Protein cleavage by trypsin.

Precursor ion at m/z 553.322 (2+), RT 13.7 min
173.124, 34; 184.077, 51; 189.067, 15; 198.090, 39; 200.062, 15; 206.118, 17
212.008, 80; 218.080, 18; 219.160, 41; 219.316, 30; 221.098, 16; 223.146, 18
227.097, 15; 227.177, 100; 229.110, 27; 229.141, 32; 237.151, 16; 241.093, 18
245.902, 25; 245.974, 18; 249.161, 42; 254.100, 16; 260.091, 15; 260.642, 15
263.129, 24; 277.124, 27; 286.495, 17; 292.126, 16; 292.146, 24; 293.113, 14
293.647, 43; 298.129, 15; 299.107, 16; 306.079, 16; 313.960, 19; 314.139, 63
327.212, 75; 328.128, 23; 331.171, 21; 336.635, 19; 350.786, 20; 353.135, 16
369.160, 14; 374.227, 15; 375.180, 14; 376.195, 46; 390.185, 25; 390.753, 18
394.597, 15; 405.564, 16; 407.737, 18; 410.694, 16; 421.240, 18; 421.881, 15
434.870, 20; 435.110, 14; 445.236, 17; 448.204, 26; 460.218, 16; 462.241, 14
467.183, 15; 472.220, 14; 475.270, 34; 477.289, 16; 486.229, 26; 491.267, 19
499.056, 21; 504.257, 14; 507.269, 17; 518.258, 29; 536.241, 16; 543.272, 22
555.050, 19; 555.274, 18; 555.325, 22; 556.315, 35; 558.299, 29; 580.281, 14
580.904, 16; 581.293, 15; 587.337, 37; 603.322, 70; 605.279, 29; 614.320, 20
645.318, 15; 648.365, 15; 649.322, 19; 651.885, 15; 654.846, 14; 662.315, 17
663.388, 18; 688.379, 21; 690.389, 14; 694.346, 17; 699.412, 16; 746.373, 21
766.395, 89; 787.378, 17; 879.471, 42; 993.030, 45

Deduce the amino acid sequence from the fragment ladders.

The precursor ion at m/z 553.322 carries charge 2+, so its neutral mass is 1104.629 Da.

Here is the y series, read from the C-terminus and starting from water plus a proton (19.018):
y? 376.195: +357.177 = a gap (residues unknown)
y? 475.270: +99.075 = V
y? 603.322: +128.052 = Q
y? 766.395: +163.073 = Y
y? 879.471: +113.076 = L/I
Final y -> MH+: 226.17 = possibly L/I + L/I

What the steps support is [226.17]LYQV[357.177]; they leave the rest open. L = Leu or Ile.

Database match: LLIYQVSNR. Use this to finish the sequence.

LL weighs 226.168, for the gap of 226.17.
SNR weighs 357.176, for the gap of 357.177.
The whole peptide comes to 1104.629 Da, against 1104.629 measured.

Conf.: 0.98
Peak annotations:
376.195,y3
475.270,y4
603.322,y5
766.395,y6
879.471,y7
227.177,b2
293.647,y5-17(2+)
375.180,y6-17(2+)